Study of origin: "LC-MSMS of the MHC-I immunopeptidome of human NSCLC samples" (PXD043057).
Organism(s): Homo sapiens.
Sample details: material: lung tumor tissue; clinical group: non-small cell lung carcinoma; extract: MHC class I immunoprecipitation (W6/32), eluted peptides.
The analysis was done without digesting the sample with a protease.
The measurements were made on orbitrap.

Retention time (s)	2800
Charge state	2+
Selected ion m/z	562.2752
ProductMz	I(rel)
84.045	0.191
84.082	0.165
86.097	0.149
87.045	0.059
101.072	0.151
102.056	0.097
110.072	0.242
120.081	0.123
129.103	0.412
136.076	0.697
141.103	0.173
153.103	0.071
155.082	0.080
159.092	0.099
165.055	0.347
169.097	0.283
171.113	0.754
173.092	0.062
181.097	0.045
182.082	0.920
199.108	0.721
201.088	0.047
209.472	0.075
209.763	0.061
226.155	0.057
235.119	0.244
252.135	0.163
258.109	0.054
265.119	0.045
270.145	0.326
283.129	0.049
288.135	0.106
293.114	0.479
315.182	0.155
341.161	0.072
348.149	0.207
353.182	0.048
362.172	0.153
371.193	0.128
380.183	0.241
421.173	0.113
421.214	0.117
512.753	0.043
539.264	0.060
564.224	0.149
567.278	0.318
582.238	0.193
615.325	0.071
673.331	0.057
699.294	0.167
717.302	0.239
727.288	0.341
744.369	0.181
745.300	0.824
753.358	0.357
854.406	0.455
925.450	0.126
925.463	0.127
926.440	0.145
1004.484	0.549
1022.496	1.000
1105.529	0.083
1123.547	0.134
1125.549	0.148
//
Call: TPATWKQEY
Match probability: 0.99
PTMs: none
Theoretical neutral mass: 1122.5346 Da
Mass error: +1.1 ppm
Bonds covered: 6 of 8
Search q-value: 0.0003
From protein: H/ACA ribonucleoprotein complex subunit DKC1 (DKC1, O60832)
Location: 408-416
Taxon: Homo sapiens
Precursor neutral mass: 1122.536 Da
Ions assigned: 1022.496 y8 | 182.082 y1 | 171.113 a2 | 199.108 b2 | 136.076 Y immonium | 1004.484 y8-H2O | 293.114 y2-H2O | 854.406 y6 | 753.358 y5 | 270.145 b3 | 567.278 y4 | 169.097 internal PA | 84.045 E-H2O immonium | 141.103 internal PA-CO | 84.082 K-NH3 immonium | 252.135 b3-H2O | 315.182 internal WK | 101.072 Q immonium | 1123.547 precursor | 371.193 b4 | 925.450 y7 | 421.173 y3-H2O | 288.135 internal TW | 159.092 W immonium | 102.056 E immonium | 155.082 internal AT-H2O | 173.092 internal AT | 539.264 b5-H2O | 258.109 internal QE | 353.182 b4-H2O | 181.097 b2-H2O